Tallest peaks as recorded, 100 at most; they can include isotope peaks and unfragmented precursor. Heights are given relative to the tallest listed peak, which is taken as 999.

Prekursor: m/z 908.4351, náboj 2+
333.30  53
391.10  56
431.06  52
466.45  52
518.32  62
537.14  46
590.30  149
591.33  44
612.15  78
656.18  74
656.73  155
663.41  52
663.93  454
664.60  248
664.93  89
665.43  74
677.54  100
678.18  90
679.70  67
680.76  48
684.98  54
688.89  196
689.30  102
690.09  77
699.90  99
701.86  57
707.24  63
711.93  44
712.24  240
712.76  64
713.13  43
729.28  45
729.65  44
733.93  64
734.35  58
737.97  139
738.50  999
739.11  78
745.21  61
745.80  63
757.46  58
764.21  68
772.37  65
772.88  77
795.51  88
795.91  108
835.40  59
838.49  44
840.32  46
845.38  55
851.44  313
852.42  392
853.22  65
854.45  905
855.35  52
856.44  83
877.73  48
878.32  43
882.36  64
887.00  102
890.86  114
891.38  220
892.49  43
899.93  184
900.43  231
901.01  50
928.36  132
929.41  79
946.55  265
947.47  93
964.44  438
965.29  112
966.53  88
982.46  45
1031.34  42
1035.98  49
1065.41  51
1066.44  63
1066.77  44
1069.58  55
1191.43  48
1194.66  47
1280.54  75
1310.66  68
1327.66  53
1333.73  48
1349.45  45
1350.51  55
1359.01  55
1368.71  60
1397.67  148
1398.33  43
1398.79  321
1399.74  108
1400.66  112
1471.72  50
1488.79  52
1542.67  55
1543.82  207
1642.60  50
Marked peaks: 590.30 y5, 677.54 y6, 851.44 y8, 964.44 y9, 1280.54 y12, 733.93 y14^2, 852.42 b8, 946.55 y9-H2O, 518.32 b5-H2O, 734.35 b7-NH3, 591.33 y5 M+1, 965.29 y9 M+1
Assignment: FDSVSSQTISSSSLNTR (firm, 99%)
Theoretical neutral mass: 1814.8646 Da
Precursor mass error: -4.9 ppm
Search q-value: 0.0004
Protein match: PSI domain-containing protein (AB1Y20_002843, A0AB34JA34)

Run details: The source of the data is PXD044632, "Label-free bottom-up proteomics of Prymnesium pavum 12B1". This one is from Prymnesium parvum. Recorded for this sample: strain: 12B1; material: lyophilized cell pellet; extract: tryptic peptides (urea/SDS lysate). The proteins had been digested by trypsin. Acquisition: CID on Orbitrap Fusion. Low-resolution MS/MS; allow 0.5 m/z on fragment masses.